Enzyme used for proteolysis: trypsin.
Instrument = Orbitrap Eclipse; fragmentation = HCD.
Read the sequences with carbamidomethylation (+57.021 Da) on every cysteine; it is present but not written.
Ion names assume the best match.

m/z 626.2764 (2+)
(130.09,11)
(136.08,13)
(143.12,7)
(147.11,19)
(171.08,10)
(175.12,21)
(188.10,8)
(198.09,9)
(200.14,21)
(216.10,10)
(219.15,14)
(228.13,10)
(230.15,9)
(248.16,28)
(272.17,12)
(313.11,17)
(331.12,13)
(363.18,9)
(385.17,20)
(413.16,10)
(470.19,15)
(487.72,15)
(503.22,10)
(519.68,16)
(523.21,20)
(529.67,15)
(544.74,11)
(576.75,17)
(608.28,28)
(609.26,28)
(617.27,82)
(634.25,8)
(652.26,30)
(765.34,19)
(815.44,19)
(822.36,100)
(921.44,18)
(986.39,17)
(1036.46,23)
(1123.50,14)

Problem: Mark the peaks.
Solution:
147.11,y1 +K
248.16,y2 +T
363.18,y3 +D
523.21,y4 +C
652.26,y5 +E
765.34,y6 +L
822.36,y7 +G
921.44,y8 +V
1036.46,y9 +D
1123.50,y10 +S
216.10,b2 +QS
331.12,b3 +D
130.09,y1-NH3
230.15,y2-H2O
634.25,y5-H2O
198.09,b2-H2O
313.11,b3-H2O
413.16,b4-NH3
470.19,b5-NH3
986.39,b9-H2O
188.10,a2
617.27,parent-H2O++

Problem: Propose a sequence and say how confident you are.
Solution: QSDVGLECDTK (almost certain, 99%)

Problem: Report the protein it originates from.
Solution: Deoxynucleotidyltransferase terminal-interacting protein 2 (Dnttip2, G3IG95), residues 418 to 428.

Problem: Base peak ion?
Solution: That peak, m/z 822.36, is y7: the last 7 residues (GLECDTK), charge 1+.